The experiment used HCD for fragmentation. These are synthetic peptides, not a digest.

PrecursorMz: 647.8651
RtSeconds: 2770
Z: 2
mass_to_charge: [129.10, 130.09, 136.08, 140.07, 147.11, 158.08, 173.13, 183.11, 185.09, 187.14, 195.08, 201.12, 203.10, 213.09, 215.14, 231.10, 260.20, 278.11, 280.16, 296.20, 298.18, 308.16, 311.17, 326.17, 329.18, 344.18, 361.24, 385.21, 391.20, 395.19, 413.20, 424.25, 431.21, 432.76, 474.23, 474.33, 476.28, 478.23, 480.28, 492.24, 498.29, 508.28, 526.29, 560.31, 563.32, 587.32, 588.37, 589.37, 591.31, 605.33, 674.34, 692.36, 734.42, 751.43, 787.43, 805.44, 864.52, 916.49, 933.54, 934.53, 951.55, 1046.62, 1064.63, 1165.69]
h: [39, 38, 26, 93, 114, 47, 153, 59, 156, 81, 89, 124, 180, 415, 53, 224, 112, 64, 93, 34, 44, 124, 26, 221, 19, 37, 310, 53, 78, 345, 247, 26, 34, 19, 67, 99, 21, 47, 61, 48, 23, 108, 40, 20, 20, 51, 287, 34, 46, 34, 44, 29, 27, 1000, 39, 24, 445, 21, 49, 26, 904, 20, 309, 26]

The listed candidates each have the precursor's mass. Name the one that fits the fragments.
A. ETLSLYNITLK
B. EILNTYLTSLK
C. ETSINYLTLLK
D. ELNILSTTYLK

A fits best.

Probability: 0.99
What each peak is: 129.10 is y1-18 | 130.09 is y1-17 | 136.08 is Y immonium | 147.11 is y1 | 173.13 is int(LS-28) | 183.11 is int(LS-18) | 187.14 is int(TL-28) | 201.12 is int(LS) | 203.10 is a2 | 213.09 is b2-18 | 215.14 is int(TL) | 231.10 is b2 | 260.20 is y2 | 278.11 is int(YN) | 311.17 is int(NIT-18) | 326.17 is b3-18 | 329.18 is int(NIT) | 344.18 is b3 | 361.24 is y3 | 391.20 is int(LYN) | 413.20 is b4-18 | 424.25 is y7-17^2+ | 431.21 is b4 | 432.76 is y7^2+ | 474.33 is y4 | 478.23 is int(SLYN) | 492.24 is int(YNIT) | 526.29 is b5-18 | 588.37 is y5 | 751.43 is y6 | 864.52 is y7 | 933.54 is y8-18 | 934.53 is y8-17 | 951.55 is y8 | 1046.62 is y9-18 | 1064.63 is y9 | 1165.69 is y10